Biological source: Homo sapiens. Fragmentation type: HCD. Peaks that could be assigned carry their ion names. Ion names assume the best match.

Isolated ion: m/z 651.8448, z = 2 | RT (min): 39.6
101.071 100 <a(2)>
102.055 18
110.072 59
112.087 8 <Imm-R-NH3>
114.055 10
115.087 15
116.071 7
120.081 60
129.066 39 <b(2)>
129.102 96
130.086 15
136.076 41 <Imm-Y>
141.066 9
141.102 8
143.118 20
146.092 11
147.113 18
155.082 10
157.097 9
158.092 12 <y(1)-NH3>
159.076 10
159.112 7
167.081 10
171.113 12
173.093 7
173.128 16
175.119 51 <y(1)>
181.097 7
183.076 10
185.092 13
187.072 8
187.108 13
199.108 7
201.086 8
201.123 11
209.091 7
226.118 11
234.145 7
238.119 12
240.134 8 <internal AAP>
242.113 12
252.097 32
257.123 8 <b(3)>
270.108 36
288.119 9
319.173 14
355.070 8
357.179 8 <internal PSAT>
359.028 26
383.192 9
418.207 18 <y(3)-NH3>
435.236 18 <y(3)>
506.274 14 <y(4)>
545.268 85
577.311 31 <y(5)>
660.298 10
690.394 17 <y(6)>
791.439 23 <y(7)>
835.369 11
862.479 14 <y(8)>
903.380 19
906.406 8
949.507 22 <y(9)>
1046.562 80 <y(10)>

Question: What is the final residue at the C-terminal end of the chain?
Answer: Arginine, R.

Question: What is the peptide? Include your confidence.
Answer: GAQPSATLAAPYR - 99%

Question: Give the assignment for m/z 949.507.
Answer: The peak at m/z 949.507 is assigned to y(9), which represents the last 9 residues (SATLAAPYR), charge 1+.

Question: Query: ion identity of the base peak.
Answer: The m/z 101.071 peak is a(2), meaning the first 2 residues (GA), charge 1+, minus CO.

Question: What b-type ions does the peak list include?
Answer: b2 and b3.

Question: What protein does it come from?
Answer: RNA-binding protein 14 (RBM14, Q96PK6), residues 505 to 517.